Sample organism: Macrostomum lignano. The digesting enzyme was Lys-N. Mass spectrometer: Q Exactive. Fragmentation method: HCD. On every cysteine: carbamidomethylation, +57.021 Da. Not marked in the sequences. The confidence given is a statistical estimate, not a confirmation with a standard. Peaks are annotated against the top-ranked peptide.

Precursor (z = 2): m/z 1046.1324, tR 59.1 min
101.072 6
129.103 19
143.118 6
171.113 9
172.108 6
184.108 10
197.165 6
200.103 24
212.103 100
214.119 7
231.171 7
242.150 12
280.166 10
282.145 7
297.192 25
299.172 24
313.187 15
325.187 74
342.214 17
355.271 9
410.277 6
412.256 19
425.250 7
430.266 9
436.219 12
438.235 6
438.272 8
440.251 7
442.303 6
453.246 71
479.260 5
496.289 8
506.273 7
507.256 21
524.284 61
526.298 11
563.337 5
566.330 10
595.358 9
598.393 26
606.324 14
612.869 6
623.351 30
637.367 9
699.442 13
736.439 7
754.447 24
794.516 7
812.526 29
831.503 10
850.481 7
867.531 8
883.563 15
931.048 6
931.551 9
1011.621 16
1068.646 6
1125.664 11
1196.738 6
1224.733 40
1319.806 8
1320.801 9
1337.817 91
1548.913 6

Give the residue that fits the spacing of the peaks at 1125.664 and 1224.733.
Subtraction gives 99.069, which matches the residue mass of valine (V) (99.068).

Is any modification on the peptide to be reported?
Negative.

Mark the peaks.
231.17 is y2 +VL, 430.27 is y4 +QA, 754.45 is y7 +PNI, 867.53 is y8 +L, 355.27 is b3 +KLL, 442.30 is b4 +S, 598.39 is b6 +GV, 699.44 is b7 +T, 812.53 is b8 +I, 883.56 is b9 +A, 1011.62 is b10 +Q, 1068.65 is b11 +G, 1125.66 is b12 +G, 563.34 is b12²⁺, 1224.73 is b13 +V, 612.87 is b13²⁺, 1337.82 is b14 +L, 1548.91 is b16 +PN, 831.50 is b17²⁺ +I, 931.05 is b19²⁺ +QA, 412.26 is y4-H2O, 794.52 is b8-H2O, 1319.81 is b14-H2O, 1320.80 is b14-NH3, 1196.74 is a13, 214.12 is int GGV, 299.17 is int QAV, 313.19 is int IAQ, 325.19 is int LPN, 438.27 is int LPNI, 453.25 is int PNIQ, 524.28 is int PNIQA, 623.35 is int PNIQAV, 101.07 is immonium Q, 931.55 is b19²⁺ iso1

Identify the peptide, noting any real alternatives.
KLLSGVTIAQGGVLPNIQAVL (prob. 99%)

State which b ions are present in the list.
b3, b4, b6, b7, b8, b9, b10, b11, b12, b13, b14, b16, b17 and b19.

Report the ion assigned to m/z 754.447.
Ion: y7. m/z: 754.447. Corresponds to the last 7 residues (PNIQAVL), charge 1+.

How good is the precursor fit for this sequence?
The calculated m/z comes out at 1046.1304, for an error of +1.9 ppm.